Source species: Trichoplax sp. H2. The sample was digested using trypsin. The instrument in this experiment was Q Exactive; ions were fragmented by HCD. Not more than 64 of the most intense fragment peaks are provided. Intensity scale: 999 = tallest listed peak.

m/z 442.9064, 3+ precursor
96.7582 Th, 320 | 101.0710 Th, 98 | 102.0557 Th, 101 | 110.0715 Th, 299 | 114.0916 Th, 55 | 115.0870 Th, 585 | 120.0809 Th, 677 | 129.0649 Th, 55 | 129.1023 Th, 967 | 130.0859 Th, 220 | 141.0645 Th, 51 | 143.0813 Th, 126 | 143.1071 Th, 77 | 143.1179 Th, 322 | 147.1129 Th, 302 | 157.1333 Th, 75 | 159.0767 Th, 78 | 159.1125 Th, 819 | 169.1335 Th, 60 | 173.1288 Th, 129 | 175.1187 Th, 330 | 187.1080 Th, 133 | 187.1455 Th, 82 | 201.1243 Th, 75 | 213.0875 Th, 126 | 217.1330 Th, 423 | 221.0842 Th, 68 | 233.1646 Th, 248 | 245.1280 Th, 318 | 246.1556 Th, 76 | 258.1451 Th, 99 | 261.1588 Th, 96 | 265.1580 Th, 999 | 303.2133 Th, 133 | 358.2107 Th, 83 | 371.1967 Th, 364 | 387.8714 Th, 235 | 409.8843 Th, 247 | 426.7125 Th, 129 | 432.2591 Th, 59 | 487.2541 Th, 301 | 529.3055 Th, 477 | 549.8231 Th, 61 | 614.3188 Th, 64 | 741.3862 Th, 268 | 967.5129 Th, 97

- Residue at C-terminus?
  Arginine, written R.

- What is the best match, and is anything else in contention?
  VPFLEPDPEKR
Confidence: very high, 99%
Could also be: none

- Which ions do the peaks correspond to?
  102.06 [immonium E], 120.08 [immonium F], 169.13 [a2], 175.12 [y1], 265.16 [y4++], 303.21 [y2], 358.21 [int(PFL)], 371.20 [y6++], 409.88 [y10+++], 426.71 [y7-H2O++], 432.26 [y3], 487.25 [int(PFLE)], 529.31 [y4], 614.32 [y10++], 741.39 [y6]